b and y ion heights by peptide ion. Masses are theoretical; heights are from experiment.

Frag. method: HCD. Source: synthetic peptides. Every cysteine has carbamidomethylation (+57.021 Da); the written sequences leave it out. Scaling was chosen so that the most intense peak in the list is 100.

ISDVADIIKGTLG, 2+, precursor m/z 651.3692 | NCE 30
316.150   100% [b(3)]
887.520   68% [y(9)]
475.287   59% [y(5)]
816.483   44% [y(8)]
588.372   41% [y(6)]
201.123   34% [b(2)]
1188.647   22% [y(12)]
601.283   21% [b(6)]
189.123   20% [y(2)]
1101.615   20% [y(11)]
415.219   17% [b(4)]
701.456   17% [y(7)]
1113.615   14% [b(11)]
714.367   13% [b(7)]
986.588   11% [y(10)]
486.256   10% [b(5)]
827.451   3% [b(8)]
347.193   2% [y(4)]
1012.567   2% [b(10)]
290.171   1% [y(3)]
557.311   1% [b(11)++]

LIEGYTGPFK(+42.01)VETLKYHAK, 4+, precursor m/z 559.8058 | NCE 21
501.617   100% [y(12)+++]
751.922   74% [y(12)++]
780.433   61% [y(13)++]
520.624   45% [y(13)+++]
703.396   34% [y(11)++]
629.861   25% [y(10)++]
554.307   21% [y(14)+++]
544.809   18% [y(9)++]
670.683   17% [y(17)+++]
830.956   17% [y(14)++]
227.175   16% [b(2)]
734.372   13% [b(7)]
708.377   8% [y(18)+++]
576.303   7% [b(5)]
940.999   5% [y(16)++]
608.661   4% [y(15)+++]
356.218   3% [b(3)]
495.274   3% [y(8)++]
627.668   2% [y(16)+++]
677.350   2% [b(6)]
912.488   2% [y(15)++]
413.239   1% [b(4)]
941.503   1% [b(16)++]

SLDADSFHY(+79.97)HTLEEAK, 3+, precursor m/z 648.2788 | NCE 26
871.857   100% [y(14)++]
814.343   20% [y(13)++]
201.123   17% [b(2)]
863.343   13% [b(14)++]
778.825   12% [y(12)++]
721.311   9% [y(11)++]
316.150   7% [b(3)]
218.150   5% [y(2)]
798.822   5% [b(13)++]
147.113   3% [y(1)]
677.795   3% [y(10)++]
347.193   2% [y(3)]
604.261   2% [y(9)++]
690.367   2% [y(6)]
827.426   2% [y(7)]
928.399   2% [y(15)++]

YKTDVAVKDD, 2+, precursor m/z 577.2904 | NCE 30
862.415   100% [y(8)]
292.166   80% [b(2)]
377.167   60% [y(3)]
495.759   35% [y(9)++]
547.272   26% [y(5)]
510.772   24% [b(9)++]
777.414   22% [b(7)]
761.368   20% [y(7)]
249.072   19% [y(2)]
476.235   18% [y(4)]
646.341   14% [y(6)]
508.240   12% [b(4)]
607.309   11% [b(5)]
134.045   10% [y(1)]
393.213   9% [b(3)]
678.346   8% [b(6)]

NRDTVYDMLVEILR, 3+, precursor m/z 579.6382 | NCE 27
629.398   100% [y(5)]
530.330   65% [y(4)]
864.385   56% [b(7)]
995.425   54% [b(8)]
742.482   33% [y(6)]
586.294   30% [b(5)]
1108.509   18% [b(9)]
401.287   17% [y(3)]
432.696   13% [b(7)++]
498.216   12% [b(8)++]
988.550   11% [y(8)]
873.523   10% [y(7)]
288.203   7% [y(2)]
315.203   7% [y(5)++]
554.758   7% [b(9)++]
749.358   7% [b(6)]
175.119   6% [y(1)]
487.226   4% [b(4)]
1151.613   3% [y(9)]
371.745   2% [y(6)++]
437.265   2% [y(7)++]
604.292   2% [b(10)++]
668.814   2% [b(11)++]
375.182   1% [b(6)++]
1336.620   1% [b(11)]

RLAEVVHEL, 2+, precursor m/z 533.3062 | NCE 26
467.759   100% [b(8)++]
403.238   70% [b(7)++]
668.409   52% [b(6)]
398.203   21% [y(3)]
805.468   17% [b(7)]
569.341   8% [b(5)]
261.145   4% [y(2)]
470.272   4% [b(4)]
497.272   3% [y(4)]
596.340   1% [y(5)]

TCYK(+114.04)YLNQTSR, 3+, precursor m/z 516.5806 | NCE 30
605.300   100% [y(5)]
491.257   48% [y(4)]
881.448   46% [y(7)]
363.199   44% [y(3)]
262.086   43% [b(2)]
718.384   31% [y(6)]
643.828   23% [y(9)++]
262.151   14% [y(2)]
562.296   13% [y(8)++]
830.350   13% [b(5)]
175.119   10% [y(1)]
667.287   9% [b(4)]
425.149   5% [b(3)]
943.434   5% [b(6)]
723.843   3% [y(10)++]
246.132   2% [y(4)++]
303.154   2% [y(5)++]
359.696   2% [y(6)++]
415.679   2% [b(5)++]
1123.585   2% [y(8)]

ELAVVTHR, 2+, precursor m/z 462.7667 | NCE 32
512.294   100% [y(4)]
682.399   94% [y(6)]
611.362   54% [y(5)]
413.226   51% [y(3)]
243.134   27% [b(2)]
175.119   21% [y(1)]
314.171   16% [b(3)]
312.178   11% [y(2)]
341.703   9% [y(6)++]
306.185   8% [y(5)++]
256.651   7% [y(4)++]
398.245   3% [y(7)++]
795.484   3% [y(7)]

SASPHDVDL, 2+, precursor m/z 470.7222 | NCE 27
159.076   100% [b(2)]
782.368   100% [y(7)]
809.342   82% [b(8)]
598.283   66% [y(5)]
132.102   61% [y(1)]
695.336   57% [y(6)]
247.129   40% [y(2)]
694.315   26% [b(7)]
246.108   18% [b(3)]
595.247   15% [b(6)]
391.688   11% [y(7)++]
853.405   8% [y(8)]
405.175   7% [b(8)++]
427.206   7% [y(8)++]
480.220   5% [b(5)]
298.127   1% [b(6)++]
347.661   1% [b(7)++]

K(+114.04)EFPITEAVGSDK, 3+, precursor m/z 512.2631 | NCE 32
406.193   100% [y(4)]
519.256   97% [b(3)]
576.299   84% [y(6)]
806.389   73% [y(8)]
505.262   65% [y(5)]
616.309   55% [b(4)]
729.393   50% [b(5)]
705.341   47% [y(7)]
349.172   17% [y(3)]
262.140   15% [y(2)]
372.188   15% [b(2)]
830.441   13% [b(6)]
308.658   12% [b(4)++]
147.113   11% [y(1)]
959.483   9% [b(7)]
1030.520   6% [b(8)]
253.134   5% [y(5)++]
415.724   5% [b(6)++]
403.698   4% [y(8)++]
919.473   4% [y(9)]
480.245   2% [b(7)++]
508.767   2% [y(10)++]
515.764   2% [b(8)++]
260.132   1% [b(3)++]
637.325   1% [b(11)++]
1016.526   1% [y(10)]

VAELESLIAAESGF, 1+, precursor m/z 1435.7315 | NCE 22
855.482   100% [b(8)]
926.519   94% [b(9)]
997.556   94% [b(10)]
1126.599   85% [b(11)]
742.398   51% [b(7)]
1213.631   36% [b(12)]
694.341   18% [y(7)]
894.457   10% [y(9)]
629.314   9% [b(6)]
1270.652   9% [b(13)]
542.282   6% [b(5)]
807.425   6% [y(8)]
1023.499   4% [y(10)]
581.257   3% [y(6)]
1136.583   3% [y(11)]
413.239   2% [b(4)]
1265.626   2% [y(12)]
510.219   1% [y(5)]

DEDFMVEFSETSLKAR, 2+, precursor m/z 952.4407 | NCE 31
1167.600   100% [y(10)]
360.104   96% [b(3)]
1038.558   62% [y(9)]
1266.669   54% [y(11)]
891.489   47% [y(8)]
507.172   44% [b(4)]
245.077   27% [b(2)]
638.213   27% [b(5)]
1397.709   25% [y(12)]
675.415   17% [y(6)]
804.457   15% [y(7)]
737.281   12% [b(6)]
246.156   11% [y(2)]
175.119   10% [y(1)]
374.251   10% [y(3)]
574.367   8% [y(5)]
633.838   8% [y(11)++]
699.358   8% [y(12)++]
487.335   5% [y(4)]
584.304   4% [y(10)++]
772.893   4% [y(13)++]
830.406   2% [y(14)++]
866.324   2% [b(7)]